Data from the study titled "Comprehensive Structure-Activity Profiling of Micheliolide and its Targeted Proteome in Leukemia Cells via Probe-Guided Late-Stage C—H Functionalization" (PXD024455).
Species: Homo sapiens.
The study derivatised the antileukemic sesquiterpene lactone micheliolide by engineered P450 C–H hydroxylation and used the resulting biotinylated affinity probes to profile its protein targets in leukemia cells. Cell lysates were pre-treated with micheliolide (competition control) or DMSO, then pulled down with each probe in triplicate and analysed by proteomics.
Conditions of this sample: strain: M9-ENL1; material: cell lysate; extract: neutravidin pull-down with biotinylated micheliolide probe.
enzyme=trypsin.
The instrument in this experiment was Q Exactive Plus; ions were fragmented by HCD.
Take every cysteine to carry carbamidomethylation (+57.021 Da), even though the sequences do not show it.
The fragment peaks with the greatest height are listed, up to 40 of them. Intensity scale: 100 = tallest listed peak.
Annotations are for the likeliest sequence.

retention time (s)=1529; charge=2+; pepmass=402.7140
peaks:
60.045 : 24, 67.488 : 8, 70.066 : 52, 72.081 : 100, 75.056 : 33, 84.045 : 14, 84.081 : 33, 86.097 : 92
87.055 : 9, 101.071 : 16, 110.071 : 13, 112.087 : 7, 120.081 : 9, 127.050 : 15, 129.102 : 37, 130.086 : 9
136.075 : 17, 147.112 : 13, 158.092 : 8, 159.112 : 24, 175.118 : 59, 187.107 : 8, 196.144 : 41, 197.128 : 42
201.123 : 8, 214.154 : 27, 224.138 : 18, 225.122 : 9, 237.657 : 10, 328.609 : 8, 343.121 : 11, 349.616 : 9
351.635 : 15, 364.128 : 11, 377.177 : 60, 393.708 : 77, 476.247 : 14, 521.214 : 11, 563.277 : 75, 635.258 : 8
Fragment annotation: 175.118 y1 +R, 377.177 y3 +SD, 476.247 y4 +V, 563.277 y5 +S, 158.092 y1-NH3, 224.138 b2-H2O, 225.122 b2-NH3, 101.071 a1, 214.154 a2, 393.708 precursor-H2O++, 159.112 internal SV-CO, 187.107 internal SV, 201.123 internal LS, 60.045 Imm-S, 72.081 Imm-V, 84.045 Imm-Q-NH3, 86.097 Imm-L/I, 112.087 Imm-R-NH3
Candidate: QLSVSDR
Conf.: 0.98
Molecular formula: C32H57N11O13; Monoisotopic mass: 803.4137 Da; From protein: Ubiquitin carboxyl-terminal hydrolase 24 (USP24, Q9UPU5); Precursor neutral mass: 803.413 Da; Order not shown by the fragments: Q1-L2, S5-D6